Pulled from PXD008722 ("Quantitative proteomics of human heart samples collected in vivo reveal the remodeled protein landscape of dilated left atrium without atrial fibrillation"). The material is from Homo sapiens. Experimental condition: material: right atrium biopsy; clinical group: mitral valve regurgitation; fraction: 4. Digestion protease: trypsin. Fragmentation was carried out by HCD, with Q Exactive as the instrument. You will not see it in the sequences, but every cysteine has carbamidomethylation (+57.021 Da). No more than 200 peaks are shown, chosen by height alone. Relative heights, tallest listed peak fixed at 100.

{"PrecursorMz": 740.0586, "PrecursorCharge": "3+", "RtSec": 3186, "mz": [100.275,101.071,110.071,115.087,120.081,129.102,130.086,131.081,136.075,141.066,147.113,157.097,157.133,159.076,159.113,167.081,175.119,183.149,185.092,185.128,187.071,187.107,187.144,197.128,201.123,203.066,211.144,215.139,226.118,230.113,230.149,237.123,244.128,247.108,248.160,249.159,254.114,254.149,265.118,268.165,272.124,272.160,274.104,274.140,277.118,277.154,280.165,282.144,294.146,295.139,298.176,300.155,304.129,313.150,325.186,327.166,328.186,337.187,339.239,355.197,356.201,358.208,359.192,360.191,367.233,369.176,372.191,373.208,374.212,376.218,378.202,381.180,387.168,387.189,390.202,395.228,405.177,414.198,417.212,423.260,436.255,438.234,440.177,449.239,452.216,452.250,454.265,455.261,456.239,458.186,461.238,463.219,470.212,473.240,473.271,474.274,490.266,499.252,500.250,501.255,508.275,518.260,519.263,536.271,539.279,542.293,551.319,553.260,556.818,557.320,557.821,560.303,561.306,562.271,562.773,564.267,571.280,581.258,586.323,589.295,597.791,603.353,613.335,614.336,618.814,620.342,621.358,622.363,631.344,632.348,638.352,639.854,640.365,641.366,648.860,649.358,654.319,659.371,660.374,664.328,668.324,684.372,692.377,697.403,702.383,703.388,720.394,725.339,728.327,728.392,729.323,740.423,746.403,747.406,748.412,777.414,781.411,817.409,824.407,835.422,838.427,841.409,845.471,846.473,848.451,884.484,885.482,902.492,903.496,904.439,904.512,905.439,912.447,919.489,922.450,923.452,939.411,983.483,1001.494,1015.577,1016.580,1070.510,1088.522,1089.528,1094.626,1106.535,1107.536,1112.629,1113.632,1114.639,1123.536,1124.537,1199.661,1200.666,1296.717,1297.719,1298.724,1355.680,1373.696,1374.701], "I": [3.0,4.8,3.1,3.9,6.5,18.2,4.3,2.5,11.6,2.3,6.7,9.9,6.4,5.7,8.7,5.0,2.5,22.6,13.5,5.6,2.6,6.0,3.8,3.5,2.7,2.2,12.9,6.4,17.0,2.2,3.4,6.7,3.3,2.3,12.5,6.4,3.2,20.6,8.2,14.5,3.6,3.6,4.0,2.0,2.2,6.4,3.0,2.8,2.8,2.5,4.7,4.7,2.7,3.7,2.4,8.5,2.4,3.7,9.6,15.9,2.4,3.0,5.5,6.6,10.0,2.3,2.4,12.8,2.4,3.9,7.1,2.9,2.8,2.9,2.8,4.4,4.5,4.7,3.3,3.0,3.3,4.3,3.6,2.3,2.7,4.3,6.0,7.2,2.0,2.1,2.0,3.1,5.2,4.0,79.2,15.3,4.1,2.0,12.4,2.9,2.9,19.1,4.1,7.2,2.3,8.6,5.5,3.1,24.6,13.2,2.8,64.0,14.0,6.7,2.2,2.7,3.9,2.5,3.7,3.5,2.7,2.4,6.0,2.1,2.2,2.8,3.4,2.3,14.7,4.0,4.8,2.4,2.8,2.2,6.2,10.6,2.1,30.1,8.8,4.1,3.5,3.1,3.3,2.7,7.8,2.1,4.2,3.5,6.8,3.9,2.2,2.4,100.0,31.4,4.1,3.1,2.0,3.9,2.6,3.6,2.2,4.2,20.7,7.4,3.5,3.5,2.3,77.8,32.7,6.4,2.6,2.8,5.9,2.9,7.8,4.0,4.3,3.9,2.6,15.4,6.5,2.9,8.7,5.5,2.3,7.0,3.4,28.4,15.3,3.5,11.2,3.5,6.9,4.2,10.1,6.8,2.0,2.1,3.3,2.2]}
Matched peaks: y(7) (746.403), y(4) (473.271), y(9) (902.492), y(5) (560.303), y(9) 13C (903.496), y(7) 13C (747.406), y(6) (659.371), y(11) (1112.629), y(11)++ (556.818), int(PL-CO) (183.149), y(8) (845.471), b(3)-H2O (254.149), b(5)-H2O (518.260), y(1)-H2O (129.102), int(PQ) (226.118), b(4)-H2O (355.197), y(10) (1015.577), y(4) 13C (474.274), y(11) 13C (1113.632), b(6)-H2O (631.344), int(PLG) (268.165), y(5) 13C (561.306), int(SP) (185.092), y(11)++ 13C (557.320), int(PL) (211.144), b(4) (373.208), y(2) (248.160), immonium Y (136.075), b(6) (649.358), y(13) (1296.717), int(PLGV) (367.233), int(GV) (157.097), y(6) 13C (660.374), b(11)-H2O (1088.522), int(VS-CO) (159.113), y(5)-H2O (542.293), int(PQT) (327.166), int(TY) (265.118), b(9) (922.450), b(7)-H2O (702.383), y(8) 13C (846.473), b(5) (536.271), y(4)-H2O (455.261), int(LTY) (378.202), b(11) (1106.535), y(12) (1199.661), y(13) 13C (1297.719), int(TY-CO) (237.123), y(1) (147.113), int(LTY-H2O) (360.191), y(10) 13C (1016.580), int(LA-CO) (157.133), int(YL-CO) (249.159), int(TL) (215.139), int(YL) (277.154), b(9)-H2O (904.439), y(13)++ (648.860), int(PLGVS) (454.265), int(VS) (187.107), b(2) (159.076), int(LA) (185.128), y(3)-NH3 (359.192), b(11)-H2O 13C (1089.528), int(PSPLGV) (551.319), int(SP-H2O) (167.081), immonium Q (101.071), int(LAD) (300.155), int(SPQT) (414.198), int(SPL) (298.176), int(PSPL) (395.228), y(1)-NH3 (130.086), int(PSPLG) (452.250), b(7) (720.394), y(12) 13C (1200.666), b(5)-H2O 13C (519.263), y(7) 13C2 (748.412), b(9) 13C (923.452), b(6)-H2O 13C (632.348), int(ADS) (274.104), y(7)-H2O (728.392), y(3) (376.218), b(8)-H2O (817.409), int(TL-CO) (187.144), int(SPQ) (313.150), b(8) (835.422), int(SPS) (272.124), b(3) (272.160), int(TL-H2O) (197.128), y(11) 13C2 (1114.639), y(9)-H2O (884.484), a(6) (621.358), b(11) 13C (1107.536), y(2)-H2O (230.149), b(14) (1373.696), y(14)++ (692.377), int(GVS) (244.128), int(SPS-H2O) (254.114), int(YLAD) (463.219), int(SPL-H2O) (280.165), y(3)-H2O (358.208), int(LADS) (387.189), a(5) (508.275), y(11)++ 13C2 (557.821), b(9)-H2O 13C (905.439), int(PSP) (282.144), b(10)-H2O (1001.494), int(AD) (187.071), int(SPQ-H2O) (295.139), a(2) (131.081), b(4) 13C (374.212), y(13)-H2O++ (639.854), b(4)-H2O 13C (356.201), int(TY-H2O) (247.108), b(2)-H2O (141.066), a(6) 13C (622.363), y(9)-H2O 13C (885.482), y(11)-H2O (1094.626), int(TYLA) (449.239), int(SPSP) (369.176), b(14) 13C (1374.701), int(QT) (230.113), int(DS) (203.066), b(14)-H2O (1355.680), b(7)-H2O 13C (703.388), y(13) 13C2 (1298.724), int(SVS) (274.140)
Likeliest peptide: GTLTYLADSPSPLGVSVSPQTK
Match probability: 99%
Alternative assignments: none in contention
Modified residues: none
Formula: C98H160N24O34
Calculated mass: 2217.1529 Da
Matched intensity: 82%
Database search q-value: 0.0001
From protein: Nascent polypeptide-associated complex subunit alpha, muscle-specific form (NACA, E9PAV3)
Location: 785-806
Stretches of unproven order: G1-T2